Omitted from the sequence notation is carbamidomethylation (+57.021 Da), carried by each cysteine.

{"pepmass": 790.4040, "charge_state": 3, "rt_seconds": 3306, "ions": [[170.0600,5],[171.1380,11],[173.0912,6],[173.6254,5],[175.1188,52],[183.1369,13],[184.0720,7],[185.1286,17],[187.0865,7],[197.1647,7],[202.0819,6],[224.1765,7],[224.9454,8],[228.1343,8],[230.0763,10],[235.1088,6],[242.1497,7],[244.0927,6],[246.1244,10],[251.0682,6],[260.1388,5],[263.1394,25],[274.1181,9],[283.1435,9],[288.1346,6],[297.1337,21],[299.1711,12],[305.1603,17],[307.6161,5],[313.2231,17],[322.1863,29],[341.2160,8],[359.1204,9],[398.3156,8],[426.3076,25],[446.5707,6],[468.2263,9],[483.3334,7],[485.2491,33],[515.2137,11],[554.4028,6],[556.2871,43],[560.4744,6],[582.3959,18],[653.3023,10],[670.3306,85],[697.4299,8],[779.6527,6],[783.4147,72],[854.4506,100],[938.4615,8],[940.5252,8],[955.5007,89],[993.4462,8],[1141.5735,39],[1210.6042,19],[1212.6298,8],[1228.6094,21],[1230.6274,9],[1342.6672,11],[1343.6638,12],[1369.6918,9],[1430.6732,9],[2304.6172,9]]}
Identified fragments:
* 175.1188 = y1 +R
* 322.1863 = y2 +F
* 485.2491 = y3 +Y
* 556.2871 = y4 +A
* 670.3306 = y5 +N
* 783.4147 = y6 +L
* 854.4506 = y7 +A
* 955.5007 = y8 +T
* 1342.6672 = y12
* 313.2231 = b3 +KIA
* 426.3076 = b4 +I
* 483.3334 = b5 +G
* 582.3959 = b6 +V
* 697.4299 = b7 +D
* 1141.5735 = b12
* 1228.6094 = b13 +S
* 305.1603 = y2-NH3
* 468.2263 = y3-NH3
* 653.3023 = y5-NH3
* 938.4615 = y8-NH3
* 224.1765 = b2-H2O
* 1210.6042 = b13-H2O
* 398.3156 = a4
* 554.4028 = a6
* 173.0912 = internal TA
* 184.0720 = internal SGG-H2O
* 185.1286 = internal IA
* 202.0819 = internal SGG
* 228.1343 = internal LN
* 230.0763 = internal DN
* 235.1088 = internal AY
* 242.1497 = internal AIG
* 244.0927 = internal NE
* 246.1244 = internal SW-CO
* 260.1388 = internal WT-CO
* 274.1181 = internal SW
* 288.1346 = internal WT
* 299.1711 = internal ALN
* 341.2160 = internal AIGV
* 359.1204 = internal DNE
* 1343.6638 = y12 isotope
Suggested sequence: KIAIGVDNESGGSWTALNAYFR
Match confidence: very likely
Theoretical neutral mass: 2368.1812 Da | Measured neutral mass: 2368.190 Da | Stretches of unproven order: K1-A3, N8-S10

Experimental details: Recorded for this sample: organism: Heteractis magnifica; material: tentacle tissue. The protease used was trypsin. Fragmentation by HCD; spectra measured on Q Exactive.